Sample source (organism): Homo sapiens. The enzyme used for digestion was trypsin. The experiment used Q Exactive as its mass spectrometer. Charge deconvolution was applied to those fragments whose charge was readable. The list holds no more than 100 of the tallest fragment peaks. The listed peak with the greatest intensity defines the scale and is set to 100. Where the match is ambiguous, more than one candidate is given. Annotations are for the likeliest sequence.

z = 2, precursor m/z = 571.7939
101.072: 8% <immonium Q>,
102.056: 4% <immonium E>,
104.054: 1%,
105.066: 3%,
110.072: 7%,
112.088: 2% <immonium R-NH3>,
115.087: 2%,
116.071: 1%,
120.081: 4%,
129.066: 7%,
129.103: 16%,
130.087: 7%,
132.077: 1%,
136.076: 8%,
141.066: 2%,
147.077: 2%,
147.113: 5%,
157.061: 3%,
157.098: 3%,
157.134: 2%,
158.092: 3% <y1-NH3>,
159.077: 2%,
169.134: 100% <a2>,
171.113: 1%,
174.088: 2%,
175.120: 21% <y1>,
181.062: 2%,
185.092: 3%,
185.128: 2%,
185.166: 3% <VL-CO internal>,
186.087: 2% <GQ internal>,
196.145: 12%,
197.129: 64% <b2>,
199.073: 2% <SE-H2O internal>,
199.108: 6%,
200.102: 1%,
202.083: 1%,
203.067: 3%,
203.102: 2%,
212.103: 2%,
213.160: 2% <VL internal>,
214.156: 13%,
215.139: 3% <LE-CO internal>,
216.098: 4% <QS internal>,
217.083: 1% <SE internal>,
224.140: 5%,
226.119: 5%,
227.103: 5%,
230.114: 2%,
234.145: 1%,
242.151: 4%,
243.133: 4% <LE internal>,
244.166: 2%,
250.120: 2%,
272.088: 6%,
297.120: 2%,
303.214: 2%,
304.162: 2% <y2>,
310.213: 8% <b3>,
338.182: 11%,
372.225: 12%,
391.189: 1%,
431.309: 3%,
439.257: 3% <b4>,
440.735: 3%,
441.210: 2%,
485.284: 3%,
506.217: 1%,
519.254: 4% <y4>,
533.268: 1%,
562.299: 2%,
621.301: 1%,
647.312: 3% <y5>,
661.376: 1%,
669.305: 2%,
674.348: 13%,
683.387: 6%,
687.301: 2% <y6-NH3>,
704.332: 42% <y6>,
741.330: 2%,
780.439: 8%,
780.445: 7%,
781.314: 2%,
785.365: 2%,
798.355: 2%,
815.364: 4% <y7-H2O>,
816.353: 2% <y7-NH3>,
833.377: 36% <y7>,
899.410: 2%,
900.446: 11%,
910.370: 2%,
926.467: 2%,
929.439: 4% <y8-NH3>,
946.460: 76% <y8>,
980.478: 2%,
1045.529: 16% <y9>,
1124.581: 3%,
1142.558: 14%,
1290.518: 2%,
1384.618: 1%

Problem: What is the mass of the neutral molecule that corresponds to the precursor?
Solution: 1141.573 Da; that is (m/z − 1.00728) times 2.

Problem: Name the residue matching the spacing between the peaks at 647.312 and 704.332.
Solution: Measured gap 57.020 versus residue mass 57.021: a match to glycine (G).

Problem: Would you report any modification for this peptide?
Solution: Modifications to report: none.

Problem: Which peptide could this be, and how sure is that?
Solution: PVLEGQQSER (firm)

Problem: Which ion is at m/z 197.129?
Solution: The identity of the m/z 197.129 peak is b2: the first 2 residues (PV), charge 1+.

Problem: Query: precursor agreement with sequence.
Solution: The calculated m/z equals 571.7937; accordingly, the error equals +0.4 ppm.

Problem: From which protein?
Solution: U3 small nucleolar RNA-associated protein 14 homolog A (UTP14A, Q9BVJ6), residues 531 to 540; number of other genes with the same peptide: 1.

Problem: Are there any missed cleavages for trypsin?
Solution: No missed cleavages.